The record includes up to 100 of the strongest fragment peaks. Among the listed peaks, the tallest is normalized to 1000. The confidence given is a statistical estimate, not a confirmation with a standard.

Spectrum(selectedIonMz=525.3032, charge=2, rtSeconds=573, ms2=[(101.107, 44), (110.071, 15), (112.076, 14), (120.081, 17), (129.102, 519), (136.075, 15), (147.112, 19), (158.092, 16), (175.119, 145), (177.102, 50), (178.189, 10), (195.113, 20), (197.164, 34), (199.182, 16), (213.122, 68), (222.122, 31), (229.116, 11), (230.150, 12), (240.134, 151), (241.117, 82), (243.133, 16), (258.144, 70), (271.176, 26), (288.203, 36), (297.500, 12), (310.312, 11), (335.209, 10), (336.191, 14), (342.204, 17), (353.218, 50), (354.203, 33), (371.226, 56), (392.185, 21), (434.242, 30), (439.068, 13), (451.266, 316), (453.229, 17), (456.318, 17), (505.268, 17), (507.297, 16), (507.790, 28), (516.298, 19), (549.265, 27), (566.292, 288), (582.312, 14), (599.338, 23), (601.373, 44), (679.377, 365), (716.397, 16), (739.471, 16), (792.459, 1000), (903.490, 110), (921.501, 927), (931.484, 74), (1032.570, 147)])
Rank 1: KELIDYLR (prob. 99%)
Chemical formula: C48H80N12O14; Backbone bonds with an ion: 7 of 7; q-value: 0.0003; Measured neutral mass: 1048.592 Da
Ion assignments: 101.107 is a1+; 136.075 is Y immonium; 158.092 is y1-NH3+; 175.119 is y1+; 229.116 is int(ID); 230.150 is a2+; 240.134 is b2-H2O+; 241.117 is b2-NH3+; 243.133 is int(EL); 258.144 is b2+; 271.176 is y2-NH3+; 288.203 is y2+; 342.204 is int(LID); 353.218 is b3-H2O+; 354.203 is b3-NH3+; 371.226 is b3+; 434.242 is y3-NH3+; 451.266 is y3+; 505.268 is int(LIDY); 516.298 is prec-H2O++; 549.265 is y4-NH3+; 566.292 is y4+; 582.312 is b5-NH3+; 599.338 is b5+; 679.377 is y5+; 792.459 is y6+; 903.490 is y7-H2O+; 921.501 is y7+

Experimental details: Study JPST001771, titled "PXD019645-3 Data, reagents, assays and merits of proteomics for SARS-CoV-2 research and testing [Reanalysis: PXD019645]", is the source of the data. Sample details: material: cells. Protein cleavage by trypsin. Note that the instrument was Orbitrap Fusion Lumos.